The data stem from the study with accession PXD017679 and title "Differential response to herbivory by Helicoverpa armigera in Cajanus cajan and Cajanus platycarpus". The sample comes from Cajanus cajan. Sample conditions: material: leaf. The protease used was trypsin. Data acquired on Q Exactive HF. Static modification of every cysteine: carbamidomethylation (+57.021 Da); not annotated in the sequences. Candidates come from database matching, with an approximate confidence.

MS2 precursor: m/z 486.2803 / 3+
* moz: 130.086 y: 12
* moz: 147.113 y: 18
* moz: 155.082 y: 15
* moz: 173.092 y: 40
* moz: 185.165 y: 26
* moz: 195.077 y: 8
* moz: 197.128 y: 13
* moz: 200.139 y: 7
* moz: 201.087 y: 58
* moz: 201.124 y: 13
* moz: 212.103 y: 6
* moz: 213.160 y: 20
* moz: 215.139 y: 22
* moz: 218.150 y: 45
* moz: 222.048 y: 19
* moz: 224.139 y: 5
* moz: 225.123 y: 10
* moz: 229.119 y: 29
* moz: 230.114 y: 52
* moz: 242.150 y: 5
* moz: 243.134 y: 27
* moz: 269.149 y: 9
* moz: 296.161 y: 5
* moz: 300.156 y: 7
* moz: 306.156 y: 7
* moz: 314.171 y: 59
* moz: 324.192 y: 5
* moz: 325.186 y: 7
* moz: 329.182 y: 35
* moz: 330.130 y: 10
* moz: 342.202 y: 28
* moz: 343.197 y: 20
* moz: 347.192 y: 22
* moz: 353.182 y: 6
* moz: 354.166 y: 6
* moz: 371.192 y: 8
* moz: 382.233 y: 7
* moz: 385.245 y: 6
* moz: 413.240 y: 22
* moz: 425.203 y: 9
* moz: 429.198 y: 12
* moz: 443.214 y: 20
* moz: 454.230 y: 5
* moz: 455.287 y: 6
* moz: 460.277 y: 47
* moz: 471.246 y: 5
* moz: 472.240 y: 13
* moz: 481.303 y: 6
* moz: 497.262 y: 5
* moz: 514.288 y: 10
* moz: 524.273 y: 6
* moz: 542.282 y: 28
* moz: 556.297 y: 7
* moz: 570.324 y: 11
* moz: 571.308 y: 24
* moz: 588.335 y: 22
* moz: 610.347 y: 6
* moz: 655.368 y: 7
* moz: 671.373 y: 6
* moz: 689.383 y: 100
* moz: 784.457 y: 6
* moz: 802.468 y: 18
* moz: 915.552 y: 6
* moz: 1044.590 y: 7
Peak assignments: y1-17 (130.086); y1 (147.113); a2 (173.092); internal IV-28 (185.165); internal IT-18 (197.128); y2-18 (200.139); b2 (201.087); y2-17 (201.124); internal TQ-18 (212.103); internal IV (213.160); internal IT (215.139); y2 (218.150); internal EI-18 (225.123); internal VE (229.119); internal TQ (230.114); internal QL (242.150); internal EI (243.134); b3-18 (296.161); b3 (314.171); internal EIV-18 (324.192); internal ITQ-18 (325.186); y3-18 (329.182); internal EIV (342.202); internal ITQ (343.197); y3 (347.192); internal QLE-18 (353.182); internal QLE (371.192); a4 (385.245); b4 (413.240); internal IVEL (455.287); y4 (460.277); internal EIVE (471.246); internal TQLE (472.240); y9-17(2+) (514.288); b5-18 (524.273); b5 (542.282); y5-18 (570.324); y5-17 (571.308); y5 (588.335); b6 (655.368); y6-18 (671.373); y6 (689.383); y7-18 (784.457); y7 (802.468); y8 (915.552); y9 (1044.590)
Plausible peptides:
1) AEIVELITQLEAK: 99%
Mass error: +0.4 ppm
Cleavages seen: 11 of 12
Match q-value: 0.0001
Source protein: Plastid lipid-associated protein/fibrillin conserved domain-containing protein (KK1_017258, A0A151T6N6)
Residues: 109-121
Species: Cajanus cajan
Order not fixed by the main ion series: A1-E2